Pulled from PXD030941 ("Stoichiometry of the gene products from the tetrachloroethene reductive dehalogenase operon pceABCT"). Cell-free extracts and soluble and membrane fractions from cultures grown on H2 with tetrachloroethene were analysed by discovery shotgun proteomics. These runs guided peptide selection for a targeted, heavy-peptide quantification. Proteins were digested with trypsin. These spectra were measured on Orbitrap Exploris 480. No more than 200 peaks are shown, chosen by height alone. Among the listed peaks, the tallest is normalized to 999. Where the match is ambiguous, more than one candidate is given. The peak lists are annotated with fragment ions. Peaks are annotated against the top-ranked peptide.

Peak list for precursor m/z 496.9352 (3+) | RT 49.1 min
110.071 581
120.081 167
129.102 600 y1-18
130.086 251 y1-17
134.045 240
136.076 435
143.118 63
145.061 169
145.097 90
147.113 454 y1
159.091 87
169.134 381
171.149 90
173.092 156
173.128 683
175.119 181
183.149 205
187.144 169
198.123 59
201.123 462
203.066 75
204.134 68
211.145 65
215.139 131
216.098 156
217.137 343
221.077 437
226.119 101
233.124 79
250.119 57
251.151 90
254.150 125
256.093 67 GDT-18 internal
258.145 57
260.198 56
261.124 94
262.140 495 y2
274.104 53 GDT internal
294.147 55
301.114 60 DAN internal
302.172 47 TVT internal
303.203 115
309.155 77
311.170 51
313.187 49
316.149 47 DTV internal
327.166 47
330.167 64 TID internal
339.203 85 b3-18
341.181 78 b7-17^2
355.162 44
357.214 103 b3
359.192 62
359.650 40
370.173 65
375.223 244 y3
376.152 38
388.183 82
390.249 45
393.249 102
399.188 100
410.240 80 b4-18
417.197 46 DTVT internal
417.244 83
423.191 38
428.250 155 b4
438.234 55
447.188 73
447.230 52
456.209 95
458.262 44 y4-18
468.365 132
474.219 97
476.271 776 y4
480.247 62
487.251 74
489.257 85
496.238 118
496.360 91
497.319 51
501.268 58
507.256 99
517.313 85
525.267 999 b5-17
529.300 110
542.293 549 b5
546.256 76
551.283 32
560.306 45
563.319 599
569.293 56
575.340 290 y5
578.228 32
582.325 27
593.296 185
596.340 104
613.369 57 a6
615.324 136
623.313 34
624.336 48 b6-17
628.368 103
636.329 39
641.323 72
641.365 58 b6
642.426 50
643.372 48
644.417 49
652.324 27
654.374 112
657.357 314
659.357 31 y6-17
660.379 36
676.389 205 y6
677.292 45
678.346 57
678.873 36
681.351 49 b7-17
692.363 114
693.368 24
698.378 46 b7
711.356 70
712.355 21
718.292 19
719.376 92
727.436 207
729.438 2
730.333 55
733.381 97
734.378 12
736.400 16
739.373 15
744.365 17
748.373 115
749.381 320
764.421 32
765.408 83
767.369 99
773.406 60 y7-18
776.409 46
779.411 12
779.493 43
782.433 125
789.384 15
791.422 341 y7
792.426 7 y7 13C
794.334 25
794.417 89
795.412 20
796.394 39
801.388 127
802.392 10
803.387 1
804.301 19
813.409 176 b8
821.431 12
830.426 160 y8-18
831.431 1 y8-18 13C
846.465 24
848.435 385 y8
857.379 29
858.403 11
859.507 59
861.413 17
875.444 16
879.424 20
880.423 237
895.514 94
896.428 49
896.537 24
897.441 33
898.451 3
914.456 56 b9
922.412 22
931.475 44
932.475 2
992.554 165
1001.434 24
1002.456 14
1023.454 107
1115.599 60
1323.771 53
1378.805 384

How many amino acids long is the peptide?
Residues: 14.

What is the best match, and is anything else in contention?
KLDANVGDTVTIDK (0.99)

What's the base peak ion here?
mz=525.267; ion=b5-17; description=the first 5 residues (KLDAN), charge 1+ after loss of ammonia

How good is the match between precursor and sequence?
The theoretical m/z is 496.9350, which gives an error of +0.4 ppm.

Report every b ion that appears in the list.
b3, b4, b5, b6, b7, b8 and b9.

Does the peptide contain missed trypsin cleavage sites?
Missed cleavage count: 1; located after K1.